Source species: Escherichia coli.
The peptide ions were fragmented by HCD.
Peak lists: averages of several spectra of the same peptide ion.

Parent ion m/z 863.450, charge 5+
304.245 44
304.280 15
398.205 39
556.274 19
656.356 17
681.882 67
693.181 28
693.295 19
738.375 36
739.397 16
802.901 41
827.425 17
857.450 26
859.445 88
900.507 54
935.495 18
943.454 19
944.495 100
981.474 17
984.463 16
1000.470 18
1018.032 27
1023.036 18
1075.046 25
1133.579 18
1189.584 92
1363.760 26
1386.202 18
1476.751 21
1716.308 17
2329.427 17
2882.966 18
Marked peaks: y6 656.356, y13++ 681.882, y14 +N 1476.751, y17++ +PII 900.507, b10 1000.470
Call: LTVEDLTGGNFTITN[Deamidated]GGVFGSLMSTPIINPPQSAILGMHAIK - tentative; LTVEDLTGGN[Deamidated]FTITNGGVFGSLMSTPIINPPQSAILGMHAIK - doubtful